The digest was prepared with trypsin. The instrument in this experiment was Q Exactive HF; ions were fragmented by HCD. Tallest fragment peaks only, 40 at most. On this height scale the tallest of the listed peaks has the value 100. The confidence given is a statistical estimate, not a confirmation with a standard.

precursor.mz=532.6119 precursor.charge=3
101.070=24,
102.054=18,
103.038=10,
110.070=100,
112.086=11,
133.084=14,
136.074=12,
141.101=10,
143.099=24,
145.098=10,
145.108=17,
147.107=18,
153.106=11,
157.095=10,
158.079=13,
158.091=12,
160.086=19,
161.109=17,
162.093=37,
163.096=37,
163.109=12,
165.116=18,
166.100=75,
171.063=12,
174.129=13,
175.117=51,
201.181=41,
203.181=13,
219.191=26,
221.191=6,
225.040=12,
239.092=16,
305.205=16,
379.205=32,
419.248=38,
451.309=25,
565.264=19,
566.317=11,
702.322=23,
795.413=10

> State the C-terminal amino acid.
That is arginine (R).

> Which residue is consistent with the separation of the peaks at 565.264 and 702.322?
The separation is 137.058, consistent with histidine (H) at residue mass 137.059.

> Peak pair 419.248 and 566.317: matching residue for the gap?
The gap amounts to 147.069; the matching residue is phenylalanine (F) at residue mass 147.068.

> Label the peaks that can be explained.
175.117: y1 +R, 379.205: y3 +FG, 565.264: y5 +AD, 702.322: y6 +H, 419.248: b1 +(itraq8)-N, 566.317: b2 +F, 795.413: b4 +TQ, 158.091: y1-NH3, 101.070: Q immonium, 110.070: H immonium, 112.086: R-NH3 immonium

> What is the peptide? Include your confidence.
(itraq8)-NFTQVHADFGR - 99%

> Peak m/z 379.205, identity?
m/z 379.205 = y3; the last 3 residues (FGR), charge 1+.

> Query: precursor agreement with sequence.
The deviation from the calculated m/z of 532.6126 is -1.3 ppm.

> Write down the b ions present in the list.
b1, b2 and b4.